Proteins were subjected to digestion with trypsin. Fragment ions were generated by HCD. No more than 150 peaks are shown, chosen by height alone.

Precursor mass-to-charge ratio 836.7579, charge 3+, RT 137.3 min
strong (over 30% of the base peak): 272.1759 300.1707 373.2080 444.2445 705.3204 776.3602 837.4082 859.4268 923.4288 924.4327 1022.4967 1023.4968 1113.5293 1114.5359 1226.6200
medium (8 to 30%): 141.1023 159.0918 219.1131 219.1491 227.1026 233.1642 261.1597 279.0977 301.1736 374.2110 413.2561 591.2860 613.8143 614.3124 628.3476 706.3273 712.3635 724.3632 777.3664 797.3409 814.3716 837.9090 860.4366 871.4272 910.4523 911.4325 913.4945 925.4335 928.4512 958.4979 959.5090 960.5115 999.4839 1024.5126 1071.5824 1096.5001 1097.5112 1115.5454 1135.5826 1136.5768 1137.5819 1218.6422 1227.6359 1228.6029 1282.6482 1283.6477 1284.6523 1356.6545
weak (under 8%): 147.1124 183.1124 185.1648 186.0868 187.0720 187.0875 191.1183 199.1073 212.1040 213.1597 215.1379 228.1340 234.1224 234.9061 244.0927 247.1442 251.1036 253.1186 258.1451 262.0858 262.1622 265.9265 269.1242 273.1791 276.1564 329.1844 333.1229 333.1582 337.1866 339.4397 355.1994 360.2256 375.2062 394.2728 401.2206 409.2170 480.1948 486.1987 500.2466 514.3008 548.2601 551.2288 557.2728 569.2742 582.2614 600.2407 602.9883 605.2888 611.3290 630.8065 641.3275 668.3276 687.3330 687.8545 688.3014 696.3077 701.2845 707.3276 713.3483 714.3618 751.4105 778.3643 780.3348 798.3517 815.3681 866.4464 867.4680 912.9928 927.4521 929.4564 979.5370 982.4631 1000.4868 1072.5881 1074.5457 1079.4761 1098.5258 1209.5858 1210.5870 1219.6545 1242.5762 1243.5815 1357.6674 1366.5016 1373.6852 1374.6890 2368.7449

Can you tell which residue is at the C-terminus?
It is lysine (K).

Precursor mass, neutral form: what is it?
2507.252 Da [(m/z − 1.00728) × 3].

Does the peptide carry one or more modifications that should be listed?
Yes, it carries oxidation on M18.

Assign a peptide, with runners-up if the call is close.
LWITNGNEANIFIVFANM(+15.99)APEK - 99%

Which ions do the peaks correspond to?
147.1124: y1, 159.0918: immonium W, 185.1648: internal-IV-CO, 186.0868: internal-AN, 191.1183: internal-FA-CO, 199.1073: internal-PE-CO, 213.1597: internal-IV, 215.1379: internal-IT, 219.1131: internal-FA, 219.1491: internal-VF-CO, 227.1026: internal-PE, 228.1340: internal-NI, 233.1642: internal-IF-CO, 244.0927: internal-NE, 247.1442: internal-VF, 258.1451: y2-H2O, 261.1597: internal-IF, 262.0858: internal-NM(+15.99), 262.1622: internal-IF M+1, 272.1759: a2, 273.1791: a2 M+1, 276.1564: y2, 300.1707: b2, 301.1736: b2 M+1, 329.1844: internal-ITN, 333.1229: internal-ANM(+15.99), 355.1994: y3-H2O, 360.2256: internal-FIV, 373.2080: y3, 374.2110: y3 M+1, 401.2206: internal-WIT, 413.2561: b3, 444.2445: y4, 514.3008: b4, 591.2860: y5, 628.3476: b5, 641.3275: y6-CH4SO, 688.3014: y6-NH3, 705.3204: y6, 706.3273: y6 M+1, 707.3276: y6 M+2, 712.3635: y7-CH4SO, 776.3602: y7, 777.3664: y7 M+1, 778.3643: y7 M+2, 859.4268: y8-CH4SO, 860.4366: y8-CH4SO M+1, 910.4523: b8-H2O, 911.4325: b8-NH3, 923.4288: y8, 924.4327: y8 M+1, 925.4335: y8 M+2, 928.4512: b8, 929.4564: b8 M+1, 958.4979: y9-CH4SO, 959.5090: y9-CH4SO M+1, 960.5115: y9-CH4SO M+2, 982.4631: b9-NH3, 999.4839: b9, 1000.4868: b9 M+1, 1022.4967: y9, 1023.4968: y9 M+1, 1071.5824: y10-CH4SO, 1072.5881: y10-CH4SO M+1, 1096.5001: b10-NH3, 1097.5112: b10-NH3 M+1, 1113.5293: b10, 1114.5359: b10 M+1, 1115.5454: b10 M+2, 1135.5826: y10, 1136.5768: y10 M+1, 1137.5819: y10 M+2, 1209.5858: b11-NH3, 1210.5870: b11-NH3 M+1, 1226.6200: b11, 1282.6482: y11, 1283.6477: y11 M+1, 1284.6523: y11 M+2, 1356.6545: b12-NH3, 1357.6674: b12-NH3 M+1, 1373.6852: b12, 1374.6890: b12 M+1
Probable co-eluting peptide: NFAGLSSYADQLDQQFSLDFSR (3+), giving 333.1582: b3, 409.2170: y3, 724.3632: y6, 871.4272: y7, 1242.5762: y10